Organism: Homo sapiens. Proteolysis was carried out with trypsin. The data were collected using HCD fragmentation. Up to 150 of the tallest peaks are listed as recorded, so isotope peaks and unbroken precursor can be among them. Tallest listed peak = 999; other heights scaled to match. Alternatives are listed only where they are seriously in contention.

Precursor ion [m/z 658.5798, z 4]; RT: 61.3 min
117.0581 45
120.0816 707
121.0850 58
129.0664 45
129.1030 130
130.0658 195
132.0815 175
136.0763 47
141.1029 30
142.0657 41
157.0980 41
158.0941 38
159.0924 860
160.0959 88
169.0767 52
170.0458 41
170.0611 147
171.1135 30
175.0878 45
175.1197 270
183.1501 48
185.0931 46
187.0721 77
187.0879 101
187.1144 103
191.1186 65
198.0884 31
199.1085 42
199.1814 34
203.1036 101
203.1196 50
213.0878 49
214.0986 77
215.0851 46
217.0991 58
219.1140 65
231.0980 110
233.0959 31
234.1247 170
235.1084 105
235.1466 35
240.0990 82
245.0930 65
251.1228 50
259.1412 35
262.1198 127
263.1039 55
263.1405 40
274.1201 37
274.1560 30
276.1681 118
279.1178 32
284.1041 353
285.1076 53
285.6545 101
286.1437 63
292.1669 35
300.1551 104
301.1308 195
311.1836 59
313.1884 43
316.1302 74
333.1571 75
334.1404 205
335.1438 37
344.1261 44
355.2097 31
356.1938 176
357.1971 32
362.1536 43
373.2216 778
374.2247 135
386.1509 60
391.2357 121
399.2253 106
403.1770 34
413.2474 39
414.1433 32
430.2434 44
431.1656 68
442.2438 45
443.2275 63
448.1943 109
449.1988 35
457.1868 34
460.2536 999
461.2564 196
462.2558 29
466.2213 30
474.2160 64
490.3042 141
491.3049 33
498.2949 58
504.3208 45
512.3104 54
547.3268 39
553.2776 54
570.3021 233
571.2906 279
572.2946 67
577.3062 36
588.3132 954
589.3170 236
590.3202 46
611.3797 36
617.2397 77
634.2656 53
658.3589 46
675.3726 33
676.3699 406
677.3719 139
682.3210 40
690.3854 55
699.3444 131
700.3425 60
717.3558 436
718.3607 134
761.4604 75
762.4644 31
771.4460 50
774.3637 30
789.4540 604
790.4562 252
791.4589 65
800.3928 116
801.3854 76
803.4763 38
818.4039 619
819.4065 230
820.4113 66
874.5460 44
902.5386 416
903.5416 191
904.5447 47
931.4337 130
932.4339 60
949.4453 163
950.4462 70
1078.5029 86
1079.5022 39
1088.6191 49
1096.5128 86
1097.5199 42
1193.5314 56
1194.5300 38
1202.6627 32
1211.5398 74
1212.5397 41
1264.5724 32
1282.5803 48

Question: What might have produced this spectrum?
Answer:
1. KYVVGELIWNFADFMTEQSPTR, 99%

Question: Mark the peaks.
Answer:
mz,ion
175.1197,y1+
276.1681,y2+
373.2216,y3+
187.1144,y3++
460.2536,y4+
588.3132,y5+
717.3558,y6+
818.4039,y7+
949.4453,y8+
1096.5128,y9+
1211.5398,y10+
1282.5803,y11+
292.1669,b2+
391.2357,b3+
490.3042,b4+
547.3268,b5+
676.3699,b6+
789.4540,b7+
902.5386,b8+
1088.6191,b9+
1202.6627,b10+
675.3726,b11++
158.0941,y1-NH3+
259.1412,y2-NH3+
355.2097,y3-H2O+
356.1938,y3-NH3+
442.2438,y4-H2O+
443.2275,y4-NH3+
570.3021,y5-H2O+
571.2906,y5-NH3+
285.6545,y5-H2O++
286.1437,y5-NH3++
699.3444,y6-H2O+
800.3928,y7-H2O+
931.4337,y8-H2O+
466.2213,y8-H2O++
1078.5029,y9-H2O+
1193.5314,y10-H2O+
1264.5724,y11-H2O+
274.1560,b2-H2O+
771.4460,b7-H2O+
761.4604,a7+
874.5460,a8+
129.1030,int. VG-CO
157.0980,int. VG
171.1135,int. PT-CO
185.0931,int. SP
187.0721,int. GE
191.1186,int. FA-CO
199.1085,int. PT
203.1036,int. TE-CO
213.0878,int. TE-H2O
215.0851,int. MT-H2O
219.1140,int. FA
231.0980,int. TE
233.0959,int. MT
234.1247,int. NF-CO
235.1084,int. DF-CO
235.1466,int. YV-CO
251.1228,int. FM-CO
262.1198,int. NF
263.1039,int. DF
263.1405,int. YV
279.1178,int. FM
300.1551,int. GEL
301.1308,int. WN
333.1571,int. NFA
334.1404,int. FAD
399.2253,int. VGEL
120.0816,immonium F
136.0763,immonium Y
159.0924,immonium W
121.0850,immonium F M+1
160.0959,immonium W M+1
335.1438,int. FAD M+1
357.1971,y3-NH3+ M+1
374.2247,y3+ M+1
461.2564,y4+ M+1
462.2558,y4+ M+2
491.3049,b4+ M+1
572.2946,y5-NH3+ M+1
589.3170,y5+ M+1
590.3202,y5+ M+2
677.3719,b6+ M+1
700.3425,y6-H2O+ M+1
718.3607,y6+ M+1
762.4644,a7+ M+1
790.4562,b7+ M+1
791.4589,b7+ M+2
819.4065,y7+ M+1
820.4113,y7+ M+2
903.5416,b8+ M+1
904.5447,b8+ M+2
932.4339,y8-H2O+ M+1
950.4462,y8+ M+1
1079.5022,y9-H2O+ M+1
1097.5199,y9+ M+1
1194.5300,y10-H2O+ M+1
1212.5397,y10+ M+1

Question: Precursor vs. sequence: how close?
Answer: The m/z calculates to 658.5783, so the error is +2.3 ppm.

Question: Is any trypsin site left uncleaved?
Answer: 1 skipped, after K1.

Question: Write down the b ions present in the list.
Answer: b2, b3, b4, b5, b6, b7, b8, b9, b10 and b11.

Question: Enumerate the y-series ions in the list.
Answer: y1, y2, y3, y4, y5, y6, y7, y8, y9, y10 and y11.